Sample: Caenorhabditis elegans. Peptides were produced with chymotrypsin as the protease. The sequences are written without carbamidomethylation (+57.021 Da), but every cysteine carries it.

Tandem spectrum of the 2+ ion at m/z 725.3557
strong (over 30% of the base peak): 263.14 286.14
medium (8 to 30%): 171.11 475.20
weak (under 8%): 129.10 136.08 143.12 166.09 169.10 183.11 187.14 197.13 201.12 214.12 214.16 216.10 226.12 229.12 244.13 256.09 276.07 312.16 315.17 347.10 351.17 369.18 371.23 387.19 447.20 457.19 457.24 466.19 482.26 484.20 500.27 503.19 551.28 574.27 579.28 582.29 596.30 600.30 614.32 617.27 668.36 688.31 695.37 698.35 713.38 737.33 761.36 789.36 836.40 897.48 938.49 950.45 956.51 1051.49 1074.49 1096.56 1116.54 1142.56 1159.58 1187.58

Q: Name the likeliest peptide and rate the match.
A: LGDLTNVKDCAPF
How sure: 99%

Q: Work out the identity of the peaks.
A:
143.12: a2
166.09: y1
169.10: internal-AP
171.11: b2
201.12: internal-DL-28
214.12: internal-NV
216.10: internal-TN
229.12: internal-DL
244.13: internal-KD
263.14: y2
276.07: internal-DC
286.14: b3
315.17: internal-TNV
347.10: internal-DCA
387.19: internal-GDLT
457.24: internal-NVKD
475.20: internal-KDCA
482.26: b5-18
500.27: b5
596.30: b6-18
614.32: b6
695.37: b7-18
713.38: b7
737.33: y6
836.40: y7
938.49: b9-18
950.45: y8
956.51: b9
1051.49: y9
1116.54: b10
1159.58: a11
1187.58: b11

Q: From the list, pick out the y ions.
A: y1, y2, y6, y7, y8 and y9.